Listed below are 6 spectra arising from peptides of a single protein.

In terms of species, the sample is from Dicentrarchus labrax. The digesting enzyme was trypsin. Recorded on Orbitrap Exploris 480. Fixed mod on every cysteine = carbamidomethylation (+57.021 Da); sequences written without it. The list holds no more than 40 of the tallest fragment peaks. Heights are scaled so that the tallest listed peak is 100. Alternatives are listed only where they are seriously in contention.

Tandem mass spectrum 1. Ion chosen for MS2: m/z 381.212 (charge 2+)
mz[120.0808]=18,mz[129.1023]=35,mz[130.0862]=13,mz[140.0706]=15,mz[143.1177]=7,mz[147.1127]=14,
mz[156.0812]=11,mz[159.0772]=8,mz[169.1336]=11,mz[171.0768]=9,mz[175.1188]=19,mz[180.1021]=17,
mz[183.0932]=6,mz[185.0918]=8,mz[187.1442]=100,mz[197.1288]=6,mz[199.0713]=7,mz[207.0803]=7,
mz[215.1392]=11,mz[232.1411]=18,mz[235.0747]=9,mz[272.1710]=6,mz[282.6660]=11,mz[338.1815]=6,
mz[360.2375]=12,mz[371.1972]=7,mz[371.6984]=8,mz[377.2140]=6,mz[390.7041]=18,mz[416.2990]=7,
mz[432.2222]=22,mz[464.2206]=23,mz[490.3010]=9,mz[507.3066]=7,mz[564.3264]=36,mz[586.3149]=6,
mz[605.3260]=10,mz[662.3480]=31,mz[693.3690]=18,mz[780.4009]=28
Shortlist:
1) VGDLTTR (confidence 0.99)
Fragment assignments: {"129.1023": "a2", "175.1188": "y1", "377.2140": "y3", "490.3010": "y4", "605.3260": "y5", "662.3480": "y6"}
Probable second peptide in the scan: TLM[+15.9949]SEGFKGR [z=3] - b2 215.1392, y2 232.1411, y3 360.2375, y4 507.3066, y5 564.3264, y6 693.3690, y7 780.4009

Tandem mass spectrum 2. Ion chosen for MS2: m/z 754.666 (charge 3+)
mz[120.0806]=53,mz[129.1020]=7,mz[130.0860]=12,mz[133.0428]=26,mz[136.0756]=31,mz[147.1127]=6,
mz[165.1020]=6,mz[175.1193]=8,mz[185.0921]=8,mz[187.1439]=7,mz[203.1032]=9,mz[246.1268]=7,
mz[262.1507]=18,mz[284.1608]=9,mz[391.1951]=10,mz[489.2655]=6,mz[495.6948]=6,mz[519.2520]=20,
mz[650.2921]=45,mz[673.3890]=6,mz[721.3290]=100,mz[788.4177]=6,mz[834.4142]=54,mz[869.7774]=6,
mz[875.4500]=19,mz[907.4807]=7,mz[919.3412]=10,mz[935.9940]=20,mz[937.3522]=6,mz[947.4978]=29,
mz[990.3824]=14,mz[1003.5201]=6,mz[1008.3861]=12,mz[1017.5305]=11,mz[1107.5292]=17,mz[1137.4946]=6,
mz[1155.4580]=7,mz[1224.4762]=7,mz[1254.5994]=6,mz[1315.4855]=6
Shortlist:
1) AGTDSDASMTAFCLIAMQESR (confidence 0.99)
Fragment assignments: {"120.0806": "imm F", "133.0428": "imm C(cam)", "175.1193": "y1", "262.1507": "y2", "391.1951": "y3", "519.2520": "y4", "650.2921": "y5", "721.3290": "y6", "834.4142": "y7", "919.3412": "b10-H2O", "937.3522": "b10", "947.4978": "y8", "990.3824": "b11-H2O", "1008.3861": "b11", "1107.5292": "y9", "1155.4580": "b12", "1254.5994": "y10", "1315.4855": "b13"}

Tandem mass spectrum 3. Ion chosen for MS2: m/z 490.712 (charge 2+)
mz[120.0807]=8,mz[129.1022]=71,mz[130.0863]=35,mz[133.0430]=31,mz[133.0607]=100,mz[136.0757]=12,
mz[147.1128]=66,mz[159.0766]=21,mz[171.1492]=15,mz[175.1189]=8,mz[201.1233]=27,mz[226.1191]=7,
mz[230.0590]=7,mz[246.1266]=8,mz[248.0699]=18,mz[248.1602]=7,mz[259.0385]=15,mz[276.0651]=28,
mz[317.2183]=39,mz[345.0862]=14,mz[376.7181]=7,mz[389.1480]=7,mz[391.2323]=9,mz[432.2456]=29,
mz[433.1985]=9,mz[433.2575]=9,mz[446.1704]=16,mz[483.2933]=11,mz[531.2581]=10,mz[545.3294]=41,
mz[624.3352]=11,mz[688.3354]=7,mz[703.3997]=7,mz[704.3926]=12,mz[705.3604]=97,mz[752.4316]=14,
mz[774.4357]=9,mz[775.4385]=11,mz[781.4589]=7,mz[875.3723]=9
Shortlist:
1) DCCLDGIK (confidence 0.99)
Fragment assignments: {"129.1022": "y1-H2O", "130.0863": "y1-NH3", "133.0430": "imm C(cam)", "147.1128": "y1", "248.0699": "a2", "276.0651": "b2", "317.2183": "y3", "389.1480": "int. CLD", "432.2456": "y4", "433.1985": "y7(2+)", "446.1704": "int. CLDG", "545.3294": "y5", "688.3354": "y6-NH3", "705.3604": "y6"}

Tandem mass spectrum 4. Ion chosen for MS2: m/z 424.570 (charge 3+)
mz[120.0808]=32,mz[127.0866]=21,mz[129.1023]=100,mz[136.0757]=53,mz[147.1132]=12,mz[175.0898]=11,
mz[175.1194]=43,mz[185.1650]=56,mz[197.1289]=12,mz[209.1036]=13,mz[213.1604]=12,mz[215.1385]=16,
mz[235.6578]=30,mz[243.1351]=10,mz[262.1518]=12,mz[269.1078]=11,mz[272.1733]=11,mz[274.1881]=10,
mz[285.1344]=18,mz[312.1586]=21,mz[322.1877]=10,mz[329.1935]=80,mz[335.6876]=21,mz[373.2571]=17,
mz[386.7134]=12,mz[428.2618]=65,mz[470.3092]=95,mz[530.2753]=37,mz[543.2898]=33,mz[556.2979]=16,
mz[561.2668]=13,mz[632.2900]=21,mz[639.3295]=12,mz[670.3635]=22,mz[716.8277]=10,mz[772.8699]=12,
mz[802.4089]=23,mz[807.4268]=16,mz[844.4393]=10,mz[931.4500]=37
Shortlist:
1) VIKEGTTDVGPR (confidence 0.99)
Fragment assignments: {"175.1194": "y1", "185.1650": "a2", "213.1604": "b2", "272.1733": "y2", "329.1935": "y3", "428.2618": "y4", "530.2753": "y10(2+)", "543.2898": "y5", "802.4089": "y8", "844.4393": "b8", "931.4500": "y9"}

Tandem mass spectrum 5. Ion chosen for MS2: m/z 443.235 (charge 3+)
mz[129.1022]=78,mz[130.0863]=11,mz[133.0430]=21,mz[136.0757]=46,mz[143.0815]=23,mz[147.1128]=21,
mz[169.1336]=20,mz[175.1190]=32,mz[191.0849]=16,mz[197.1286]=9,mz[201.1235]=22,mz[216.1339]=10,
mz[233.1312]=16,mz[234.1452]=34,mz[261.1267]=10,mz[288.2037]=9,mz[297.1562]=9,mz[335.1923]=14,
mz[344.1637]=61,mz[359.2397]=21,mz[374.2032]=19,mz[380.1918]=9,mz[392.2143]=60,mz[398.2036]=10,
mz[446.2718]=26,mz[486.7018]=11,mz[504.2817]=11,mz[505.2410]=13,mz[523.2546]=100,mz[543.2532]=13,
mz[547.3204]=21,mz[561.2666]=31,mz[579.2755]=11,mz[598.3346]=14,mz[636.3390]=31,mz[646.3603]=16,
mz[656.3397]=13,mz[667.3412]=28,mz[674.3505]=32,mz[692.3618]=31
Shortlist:
1) EGKTYLIMGTSK (confidence 0.99)
Fragment assignments: {"129.1022": "y1-H2O", "130.0863": "y1-NH3", "136.0757": "imm Y", "147.1128": "y1", "216.1339": "y2-H2O", "234.1452": "y2", "297.1562": "b3-H2O", "335.1923": "y3", "374.2032": "y4-H2O", "392.2143": "y4", "398.2036": "b4-H2O", "505.2410": "y5-H2O", "523.2546": "y5", "561.2666": "b5-H2O", "579.2755": "b5", "636.3390": "y6", "674.3505": "b6-H2O", "692.3618": "b6"}

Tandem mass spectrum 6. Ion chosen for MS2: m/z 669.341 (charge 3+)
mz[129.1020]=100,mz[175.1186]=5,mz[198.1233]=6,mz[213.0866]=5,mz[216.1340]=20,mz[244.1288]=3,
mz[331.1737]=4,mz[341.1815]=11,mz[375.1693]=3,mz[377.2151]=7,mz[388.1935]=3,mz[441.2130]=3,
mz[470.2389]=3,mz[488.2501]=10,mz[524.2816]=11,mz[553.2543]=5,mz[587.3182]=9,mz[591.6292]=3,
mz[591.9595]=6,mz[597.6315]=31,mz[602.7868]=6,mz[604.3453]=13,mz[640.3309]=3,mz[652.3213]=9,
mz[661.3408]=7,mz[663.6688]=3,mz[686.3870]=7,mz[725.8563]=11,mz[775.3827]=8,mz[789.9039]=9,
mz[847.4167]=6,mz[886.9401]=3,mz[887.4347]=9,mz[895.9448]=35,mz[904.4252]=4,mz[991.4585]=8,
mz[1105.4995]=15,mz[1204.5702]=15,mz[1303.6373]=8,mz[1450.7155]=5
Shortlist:
1) SKPDKFVVNSENHFTTR (confidence 0.99)
Fragment assignments: {"175.1186": "y1", "198.1233": "b2-H2O", "213.0866": "int. PD", "216.1340": "b2", "244.1288": "int. DK", "331.1737": "y5(2+)", "341.1815": "int. KPD", "377.2151": "y3", "388.1935": "y6(2+)", "488.2501": "int. PDKF", "524.2816": "y4", "553.2543": "y9(2+)", "587.3182": "int. PDKFV", "597.6315": "y15(3+)", "602.7868": "y10(2+)", "640.3309": "y16(3+)", "652.3213": "y11(2+)", "661.3408": "y5", "663.6688": "p-NH3(3+)", "686.3870": "int. PDKFVV", "725.8563": "y12(2+)", "775.3827": "y6", "789.9039": "y13(2+)", "847.4167": "y14(2+)", "886.9401": "y15-H2O(2+)", "887.4347": "y15-NH3(2+)", "895.9448": "y15(2+)", "904.4252": "y7", "991.4585": "y8", "1105.4995": "y9", "1204.5702": "y10", "1303.6373": "y11", "1450.7155": "y12"}

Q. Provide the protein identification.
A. Complement C3 (LOC127354389, A0A8C4HN87).